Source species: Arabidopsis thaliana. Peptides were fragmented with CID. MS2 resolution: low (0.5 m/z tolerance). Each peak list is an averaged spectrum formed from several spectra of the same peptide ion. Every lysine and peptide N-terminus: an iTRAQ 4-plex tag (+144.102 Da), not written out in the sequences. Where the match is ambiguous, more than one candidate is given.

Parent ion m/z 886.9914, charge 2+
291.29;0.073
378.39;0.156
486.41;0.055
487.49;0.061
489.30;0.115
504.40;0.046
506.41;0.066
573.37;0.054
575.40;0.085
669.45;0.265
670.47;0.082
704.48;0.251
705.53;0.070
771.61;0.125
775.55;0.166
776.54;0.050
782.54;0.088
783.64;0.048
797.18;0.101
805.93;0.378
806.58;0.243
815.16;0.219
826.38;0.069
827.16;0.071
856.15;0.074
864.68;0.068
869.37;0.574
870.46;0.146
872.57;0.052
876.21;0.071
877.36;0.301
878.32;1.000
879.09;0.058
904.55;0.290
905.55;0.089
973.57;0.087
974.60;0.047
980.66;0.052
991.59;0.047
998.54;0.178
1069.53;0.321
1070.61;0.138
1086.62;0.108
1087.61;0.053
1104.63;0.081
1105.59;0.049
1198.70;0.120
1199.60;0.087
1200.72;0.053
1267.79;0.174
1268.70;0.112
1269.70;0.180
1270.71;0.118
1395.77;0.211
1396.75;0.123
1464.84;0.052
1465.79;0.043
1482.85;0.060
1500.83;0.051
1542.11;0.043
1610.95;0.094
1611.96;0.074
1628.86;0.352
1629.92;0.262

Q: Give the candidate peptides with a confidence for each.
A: SKAEAESLYQSK [99%]

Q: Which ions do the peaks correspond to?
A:
m/z 291.29: y1
m/z 378.39: y2
m/z 506.41: y3
m/z 669.45: y4
m/z 782.54: y5
m/z 869.37: y6
m/z 998.54: y7
m/z 1069.53: y8
m/z 1198.70: y9
m/z 1269.70: y10
m/z 771.61: y11^2
m/z 504.40: b2
m/z 575.40: b3
m/z 704.48: b4
m/z 775.55: b5
m/z 904.55: b6
m/z 991.59: b7
m/z 1104.63: b8
m/z 1267.79: b9
m/z 1395.77: b10
m/z 1482.85: b11
m/z 489.30: y3-NH3
m/z 980.66: y7-H2O
m/z 486.41: b2-H2O
m/z 973.57: b7-H2O
m/z 1086.62: b8-H2O
m/z 1464.84: b11-H2O
m/z 878.32: prec-H2O^2
m/z 670.47: y4 iso1
m/z 705.53: b4 iso1
m/z 776.54: b5 iso1
m/z 783.64: y5 iso1
m/z 870.46: y6 iso1
m/z 905.55: b6 iso1
m/z 1070.61: y8 iso1
m/z 1105.59: b8 iso1
m/z 1199.60: y9 iso1
m/z 1268.70: b9 iso1
m/z 1270.71: y10 iso1
m/z 1396.75: b10 iso1

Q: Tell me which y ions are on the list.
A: y1, y2, y3, y4, y5, y6, y7, y8, y9, y10 and y11.

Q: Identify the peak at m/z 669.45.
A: The peak at m/z 669.45 comes from y4, that is, the last 4 residues (YQSK), charge 1+.

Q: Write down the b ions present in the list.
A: b2, b3, b4, b5, b6, b7, b8, b9, b10 and b11.